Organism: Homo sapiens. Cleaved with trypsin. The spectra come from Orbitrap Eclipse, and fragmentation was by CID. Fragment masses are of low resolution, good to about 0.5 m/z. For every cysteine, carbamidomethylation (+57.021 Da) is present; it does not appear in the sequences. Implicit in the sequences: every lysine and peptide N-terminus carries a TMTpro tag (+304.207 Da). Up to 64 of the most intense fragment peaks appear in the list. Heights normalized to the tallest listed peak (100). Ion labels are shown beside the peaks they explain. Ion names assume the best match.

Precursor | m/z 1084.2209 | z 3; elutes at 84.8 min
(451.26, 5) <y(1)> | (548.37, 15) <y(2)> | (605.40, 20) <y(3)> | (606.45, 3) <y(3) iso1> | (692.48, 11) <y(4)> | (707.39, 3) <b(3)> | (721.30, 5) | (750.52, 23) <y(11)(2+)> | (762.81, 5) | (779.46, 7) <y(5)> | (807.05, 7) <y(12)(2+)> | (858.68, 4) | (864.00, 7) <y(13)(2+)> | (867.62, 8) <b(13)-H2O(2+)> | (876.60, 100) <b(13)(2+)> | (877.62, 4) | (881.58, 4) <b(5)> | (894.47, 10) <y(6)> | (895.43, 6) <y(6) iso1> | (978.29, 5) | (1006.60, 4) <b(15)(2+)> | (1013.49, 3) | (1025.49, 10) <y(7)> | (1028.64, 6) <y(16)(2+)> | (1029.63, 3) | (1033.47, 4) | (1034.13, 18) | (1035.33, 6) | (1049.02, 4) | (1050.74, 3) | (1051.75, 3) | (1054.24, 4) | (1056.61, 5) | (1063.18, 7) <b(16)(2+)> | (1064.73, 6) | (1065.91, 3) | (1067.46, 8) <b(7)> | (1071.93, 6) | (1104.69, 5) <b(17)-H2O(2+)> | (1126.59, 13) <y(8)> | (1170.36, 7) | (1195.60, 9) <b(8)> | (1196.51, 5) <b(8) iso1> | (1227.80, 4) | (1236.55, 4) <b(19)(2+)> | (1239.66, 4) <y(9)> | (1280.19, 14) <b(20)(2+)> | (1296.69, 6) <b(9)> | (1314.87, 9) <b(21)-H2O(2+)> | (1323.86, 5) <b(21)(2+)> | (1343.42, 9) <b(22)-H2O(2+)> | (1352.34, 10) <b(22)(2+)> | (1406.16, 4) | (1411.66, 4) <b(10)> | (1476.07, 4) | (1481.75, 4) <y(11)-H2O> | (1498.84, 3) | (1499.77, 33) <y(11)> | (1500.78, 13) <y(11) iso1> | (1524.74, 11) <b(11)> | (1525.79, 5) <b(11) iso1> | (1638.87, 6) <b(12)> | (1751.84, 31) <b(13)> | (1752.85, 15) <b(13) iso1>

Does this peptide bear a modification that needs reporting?
None.

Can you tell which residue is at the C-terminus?
Lysine, written K.

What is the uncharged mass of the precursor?
Neutral mass: 3249.641 Da; formula: (m/z − 1.00728) × 3.

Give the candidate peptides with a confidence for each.
CELSSSVQTDINLPYLTMDSSGPK
How sure: secure